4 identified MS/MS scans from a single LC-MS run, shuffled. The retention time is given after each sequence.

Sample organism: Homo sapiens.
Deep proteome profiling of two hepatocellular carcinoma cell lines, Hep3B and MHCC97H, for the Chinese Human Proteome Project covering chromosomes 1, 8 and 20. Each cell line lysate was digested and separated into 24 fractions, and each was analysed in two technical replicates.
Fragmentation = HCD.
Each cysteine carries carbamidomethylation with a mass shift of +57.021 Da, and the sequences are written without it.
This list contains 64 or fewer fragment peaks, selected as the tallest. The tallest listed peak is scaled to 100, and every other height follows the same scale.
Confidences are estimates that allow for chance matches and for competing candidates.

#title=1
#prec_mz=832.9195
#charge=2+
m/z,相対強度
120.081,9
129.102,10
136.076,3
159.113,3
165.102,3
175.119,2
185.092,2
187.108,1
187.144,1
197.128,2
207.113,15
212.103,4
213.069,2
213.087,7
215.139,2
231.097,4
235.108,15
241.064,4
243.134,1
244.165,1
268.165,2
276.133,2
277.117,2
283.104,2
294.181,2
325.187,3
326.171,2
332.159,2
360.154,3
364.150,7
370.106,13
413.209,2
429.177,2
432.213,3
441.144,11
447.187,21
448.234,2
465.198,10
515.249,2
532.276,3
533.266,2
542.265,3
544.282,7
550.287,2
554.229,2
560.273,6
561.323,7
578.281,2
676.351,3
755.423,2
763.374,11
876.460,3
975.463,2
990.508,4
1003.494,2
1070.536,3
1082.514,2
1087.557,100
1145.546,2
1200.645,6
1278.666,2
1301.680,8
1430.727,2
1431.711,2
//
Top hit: SFETLPNISDLCLR, probability 99%
What each peak is: y1 at 175.119, y3 at 448.234, y4 at 561.323, y5 at 676.351, y6 at 763.374, y7 at 876.460, y8 at 990.508, y9 at 1087.557, y9^2 at 544.282, y10 at 1200.645, y11 at 1301.680, y12 at 1430.727, b2 at 235.108, b3 at 364.150, b4 at 465.198, b5 at 578.281, y9-17 at 1070.536, b4-18 at 447.187, b5-18 at 560.273, a2 at 207.113, a5 at 550.287, TL-28 internal at 187.144, TL-18 internal at 197.128, PN internal at 212.103, ET-18 internal at 213.087, TL internal at 215.139, ET internal at 231.097, FE internal at 277.117, LPN internal at 325.187, imm. F at 120.081
RT: 44.3 min

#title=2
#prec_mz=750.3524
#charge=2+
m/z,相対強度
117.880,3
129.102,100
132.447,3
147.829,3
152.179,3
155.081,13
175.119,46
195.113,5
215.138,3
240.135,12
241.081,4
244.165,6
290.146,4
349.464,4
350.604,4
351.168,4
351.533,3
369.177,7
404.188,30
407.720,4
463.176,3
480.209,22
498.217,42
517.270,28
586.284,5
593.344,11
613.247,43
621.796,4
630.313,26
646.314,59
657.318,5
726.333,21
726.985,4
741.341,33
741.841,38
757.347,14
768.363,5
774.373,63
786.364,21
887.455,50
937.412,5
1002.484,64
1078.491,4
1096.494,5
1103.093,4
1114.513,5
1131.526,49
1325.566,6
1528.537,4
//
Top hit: [Gln->pyro-Glu]-QEKEDLQELNDR, probability 99%
What each peak is: y1 at 175.119, y2 at 290.146, y3 at 404.188, y4 at 517.270, y5 at 646.314, y6 at 774.373, y7 at 887.455, y8 at 1002.484, y9 at 1131.526, y10^2 at 630.313, b2 at 241.081, b3 at 369.177, b4 at 498.217, b5 at 613.247, b6 at 726.333, y6-17 at 757.347, y10-17^2 at 621.796, b3-18 at 351.168, b4-18 at 480.209, parent-18^2 at 741.341, parent-17^2 at 741.841
RT: 22.7 min

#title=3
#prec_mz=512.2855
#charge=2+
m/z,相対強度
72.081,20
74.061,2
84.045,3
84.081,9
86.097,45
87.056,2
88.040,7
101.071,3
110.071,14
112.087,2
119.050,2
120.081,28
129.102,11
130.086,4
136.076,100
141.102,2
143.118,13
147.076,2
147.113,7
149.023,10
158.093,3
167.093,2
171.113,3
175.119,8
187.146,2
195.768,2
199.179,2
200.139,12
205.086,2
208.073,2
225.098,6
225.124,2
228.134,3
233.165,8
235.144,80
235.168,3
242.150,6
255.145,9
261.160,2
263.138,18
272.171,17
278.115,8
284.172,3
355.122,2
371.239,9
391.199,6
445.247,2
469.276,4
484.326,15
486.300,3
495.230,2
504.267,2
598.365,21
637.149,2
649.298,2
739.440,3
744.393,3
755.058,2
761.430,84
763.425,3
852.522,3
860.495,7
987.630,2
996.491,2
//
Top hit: YVYNLVPR, probability 99%
What each peak is: y1 at 175.119, y2 at 272.171, y3 at 371.239, y4 at 484.326, y5 at 598.365, y6 at 761.430, y7 at 860.495, b2 at 263.138, y1-17 at 158.093, y2-17 at 255.145, a2 at 235.144, NL-28 internal at 200.139, NL internal at 228.134, YN internal at 278.115, YNL internal at 391.199, imm. V at 72.081, imm. L/I at 86.097, imm. N at 87.056, imm. R-17 at 112.087, imm. Y at 136.076
RT: 29.2 min

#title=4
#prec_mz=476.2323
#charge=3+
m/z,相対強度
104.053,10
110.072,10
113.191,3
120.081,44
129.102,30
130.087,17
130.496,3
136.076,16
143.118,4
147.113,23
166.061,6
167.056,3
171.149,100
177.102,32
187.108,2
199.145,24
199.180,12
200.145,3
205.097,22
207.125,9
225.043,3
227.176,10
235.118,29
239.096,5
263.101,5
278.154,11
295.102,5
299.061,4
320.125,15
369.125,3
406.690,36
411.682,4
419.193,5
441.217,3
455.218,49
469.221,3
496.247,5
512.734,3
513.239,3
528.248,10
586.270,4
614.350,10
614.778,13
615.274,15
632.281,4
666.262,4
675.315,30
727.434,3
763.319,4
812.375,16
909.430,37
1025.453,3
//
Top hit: VVGFDPHFSYMK, probability 99%
What each peak is: y1 at 147.113, y2 at 278.154, y3 at 441.217, y4 at 528.248, y5 at 675.315, y6 at 812.375, y6^2 at 406.690, y7 at 909.430, y7^2 at 455.218, y8^2 at 512.734, y9^2 at 586.270, y10^2 at 614.778, b2 at 199.145, y1-18 at 129.102, y1-17 at 130.087, a2 at 171.149, GF-28 internal at 177.102, GF internal at 205.097, PH-28 internal at 207.125, PH internal at 235.118, FD internal at 263.101, GFD internal at 320.125, VGFD internal at 419.193, PHFS internal at 469.221, PHFSY internal at 632.281, PHFSYM internal at 763.319, imm. M at 104.053, imm. H at 110.072, imm. F at 120.081, imm. Y at 136.076, y8^2 13C at 513.239, y10^2 13C at 615.274
RT: 33.1 min